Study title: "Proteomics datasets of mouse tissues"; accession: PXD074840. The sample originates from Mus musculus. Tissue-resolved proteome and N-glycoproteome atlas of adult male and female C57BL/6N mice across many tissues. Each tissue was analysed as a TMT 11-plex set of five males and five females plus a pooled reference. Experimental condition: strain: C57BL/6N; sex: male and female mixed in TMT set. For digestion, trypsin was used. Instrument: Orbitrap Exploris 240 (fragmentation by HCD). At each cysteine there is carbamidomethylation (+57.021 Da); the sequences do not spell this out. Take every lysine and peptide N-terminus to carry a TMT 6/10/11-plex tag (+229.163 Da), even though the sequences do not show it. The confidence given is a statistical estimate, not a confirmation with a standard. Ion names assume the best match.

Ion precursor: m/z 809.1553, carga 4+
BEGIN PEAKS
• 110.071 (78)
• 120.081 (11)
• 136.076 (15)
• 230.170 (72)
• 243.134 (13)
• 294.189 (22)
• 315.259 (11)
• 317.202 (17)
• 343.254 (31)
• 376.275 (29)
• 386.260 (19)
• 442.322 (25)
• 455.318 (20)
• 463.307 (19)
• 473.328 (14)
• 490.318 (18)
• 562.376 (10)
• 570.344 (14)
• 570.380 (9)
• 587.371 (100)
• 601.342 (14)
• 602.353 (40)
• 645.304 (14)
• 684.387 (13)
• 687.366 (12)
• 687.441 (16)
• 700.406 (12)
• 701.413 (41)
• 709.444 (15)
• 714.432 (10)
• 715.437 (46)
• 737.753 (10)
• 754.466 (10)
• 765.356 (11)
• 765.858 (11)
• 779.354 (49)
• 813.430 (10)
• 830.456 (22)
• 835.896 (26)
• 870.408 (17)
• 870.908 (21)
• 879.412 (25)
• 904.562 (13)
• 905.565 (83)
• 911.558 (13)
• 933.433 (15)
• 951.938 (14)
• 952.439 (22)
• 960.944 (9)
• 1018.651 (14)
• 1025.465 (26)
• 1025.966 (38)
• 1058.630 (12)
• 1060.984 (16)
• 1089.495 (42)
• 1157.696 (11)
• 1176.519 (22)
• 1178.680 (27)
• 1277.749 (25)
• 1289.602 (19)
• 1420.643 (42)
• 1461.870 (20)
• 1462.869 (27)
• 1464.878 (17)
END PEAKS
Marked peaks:
ion	m/z
y2 +KN	490.32
y3 +P	587.37
y3^2	294.19
y4 +N	701.41
y5 +E	830.46
b1 +S	317.20
b4 +PWS	687.37
b6 +MD	933.43
b8 +EN	1176.52
b9 +L	1289.60
b10 +M	1420.64
b11^2 +H	779.35
b12^2 +I	835.90
b13^2 +S	879.41
b14^2 +Y	960.94
b15^2 +E	1025.47
b16^2 +A	1060.98
b17^2 +G	1089.50
y3-NH3	570.34
y4-NH3	684.39
y5-NH3	813.43
b13-H2O^2	870.41
b14-H2O^2	951.94
b14-NH3^2	952.44
a2	386.26
internal LE	243.13
internal PK	455.32
H immonium	110.07
Y immonium	136.08
cleaved tag	230.17
b13-H2O^2+i	870.91
b15^2+i	1025.97
Candidates:
1) SPWSMDENLMHISYEAGILENPKN 99%
Modifications: only the fixed ones; Formula: C137[13C]8H223N33[15N]2O44S2; Calculated mass: 3232.5939 Da; Precursor error: -0.5 ppm; Share of listed intensity explained: 59%; Source protein: Argininosuccinate synthase (Ass1, P16460); Position in protein: 177-200; Protein's organism: Mus musculus; Neutral mass: 3232.592 Da